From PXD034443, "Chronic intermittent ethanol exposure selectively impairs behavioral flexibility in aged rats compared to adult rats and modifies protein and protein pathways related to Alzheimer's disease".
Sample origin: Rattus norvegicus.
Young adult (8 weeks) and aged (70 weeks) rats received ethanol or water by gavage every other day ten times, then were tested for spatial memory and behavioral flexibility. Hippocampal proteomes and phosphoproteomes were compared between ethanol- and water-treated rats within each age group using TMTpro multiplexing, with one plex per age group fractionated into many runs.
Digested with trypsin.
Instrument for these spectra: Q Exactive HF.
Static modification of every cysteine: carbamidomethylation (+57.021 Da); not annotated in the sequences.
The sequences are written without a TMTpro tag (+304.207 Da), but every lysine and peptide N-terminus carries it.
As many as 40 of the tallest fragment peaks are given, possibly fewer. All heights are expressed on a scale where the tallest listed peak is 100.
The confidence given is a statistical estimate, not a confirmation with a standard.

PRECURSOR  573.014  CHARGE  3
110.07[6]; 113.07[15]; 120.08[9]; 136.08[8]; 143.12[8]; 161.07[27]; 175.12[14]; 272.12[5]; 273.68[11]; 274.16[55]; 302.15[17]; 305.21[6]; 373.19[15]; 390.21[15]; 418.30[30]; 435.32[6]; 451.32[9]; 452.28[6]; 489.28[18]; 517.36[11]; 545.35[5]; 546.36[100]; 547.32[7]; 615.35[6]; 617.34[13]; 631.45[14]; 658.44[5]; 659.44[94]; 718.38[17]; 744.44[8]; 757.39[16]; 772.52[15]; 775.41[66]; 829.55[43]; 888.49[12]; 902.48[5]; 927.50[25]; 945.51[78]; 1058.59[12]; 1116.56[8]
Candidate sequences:
#1 IQIIGLGTQVSQR	confident, 99%
Modifications: only the fixed ones; Formula: C69[13C]7H134N20[15N]2O22; Explained intensity: 70%; Species: Rattus norvegicus
Labelled peaks: 175.12 y1; 305.21 tag ion; 390.21 y3; 418.30 b1; 489.28 y4; 546.36 b2; 617.34 y5; 631.45 a3; 659.44 b3; 718.38 y6; 757.39 y7-H2O; 772.52 b4; 775.41 y7; 829.55 b5; 888.49 y8; 927.50 y9-H2O; 945.51 y9; 1058.59 y10